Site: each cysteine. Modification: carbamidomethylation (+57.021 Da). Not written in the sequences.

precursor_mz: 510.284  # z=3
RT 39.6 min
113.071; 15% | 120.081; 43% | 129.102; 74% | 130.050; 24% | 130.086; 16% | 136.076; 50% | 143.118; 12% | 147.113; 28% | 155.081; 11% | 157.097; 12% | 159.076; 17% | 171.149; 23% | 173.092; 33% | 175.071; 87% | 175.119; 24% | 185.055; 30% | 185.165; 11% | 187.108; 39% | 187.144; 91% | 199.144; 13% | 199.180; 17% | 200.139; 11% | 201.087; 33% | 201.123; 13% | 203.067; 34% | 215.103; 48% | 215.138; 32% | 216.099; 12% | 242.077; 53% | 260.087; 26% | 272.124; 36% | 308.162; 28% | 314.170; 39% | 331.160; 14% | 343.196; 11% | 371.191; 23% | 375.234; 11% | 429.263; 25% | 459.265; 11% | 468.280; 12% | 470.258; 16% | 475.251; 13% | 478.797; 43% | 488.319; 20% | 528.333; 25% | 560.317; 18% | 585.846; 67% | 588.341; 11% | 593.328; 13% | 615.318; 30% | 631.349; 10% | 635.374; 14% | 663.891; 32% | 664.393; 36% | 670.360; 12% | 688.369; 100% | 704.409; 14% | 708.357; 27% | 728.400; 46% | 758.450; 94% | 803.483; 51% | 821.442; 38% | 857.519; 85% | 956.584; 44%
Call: DSGVDVVVGLRPTSK
ID confidence: firm
Modified residues: none
Cleavages seen: 9 of 14
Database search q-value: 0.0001
Observed mass: 1527.830 Da
Fragment matches: y1-18 at 129.10 | y1-17 at 130.09 | y1 at 147.11 | a2 at 175.07 | b2-18 at 185.06 | b2 at 203.07 | b3-18 at 242.08 | b3 at 260.09 | GVD internal at 272.12 | GVDV internal at 371.19 | y8^2 at 429.26 | y9^2 at 478.80 | y10^2 at 528.33 | y11^2 at 585.85 | y5 at 588.34 | y12^2 at 635.37 | y13^2 at 663.89 | y13^2+i at 664.39 | y7 at 758.45 | y8 at 857.52 | y9 at 956.58
Probable second peptide in the scan: AELDFVEAK [z=2] - b2 at 201.09 | b3 at 314.17 | y5 at 593.33 | y6 at 708.36 | y7 at 821.44

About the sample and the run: The proteins had been digested by trypsin.